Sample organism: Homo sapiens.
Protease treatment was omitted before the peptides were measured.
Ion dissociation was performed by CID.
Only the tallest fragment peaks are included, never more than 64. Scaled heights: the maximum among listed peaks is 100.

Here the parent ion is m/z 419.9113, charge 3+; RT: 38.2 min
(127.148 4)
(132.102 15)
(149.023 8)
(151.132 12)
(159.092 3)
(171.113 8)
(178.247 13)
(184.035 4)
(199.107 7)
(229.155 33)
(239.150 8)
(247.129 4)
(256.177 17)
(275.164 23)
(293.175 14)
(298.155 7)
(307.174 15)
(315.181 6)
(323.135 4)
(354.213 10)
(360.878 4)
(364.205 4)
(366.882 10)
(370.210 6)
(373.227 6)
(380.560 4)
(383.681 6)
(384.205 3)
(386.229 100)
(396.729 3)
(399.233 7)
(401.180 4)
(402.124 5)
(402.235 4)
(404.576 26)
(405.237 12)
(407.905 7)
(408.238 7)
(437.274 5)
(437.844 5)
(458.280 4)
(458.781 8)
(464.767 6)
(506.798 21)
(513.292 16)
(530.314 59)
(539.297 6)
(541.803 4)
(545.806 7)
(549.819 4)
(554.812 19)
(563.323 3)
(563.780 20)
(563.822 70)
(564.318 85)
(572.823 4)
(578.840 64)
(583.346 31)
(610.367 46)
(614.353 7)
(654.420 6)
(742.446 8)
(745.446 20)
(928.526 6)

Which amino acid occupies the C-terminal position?
L/I, leucine or isoleucine.

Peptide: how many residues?
It has 11 residues.

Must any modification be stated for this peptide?
None to report.

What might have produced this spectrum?
TPWKPSKSTLL 0.99

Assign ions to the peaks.
y1 132.102, y7 745.446, y7++ 373.227, y8++ 437.274, y9++ 530.314, y10++ 578.840, y10+++ 386.229, b2 199.107, b10++ 563.822, b10-H2O++ 554.812, a2 171.113, int PSKSTL 614.353, W immonium 159.092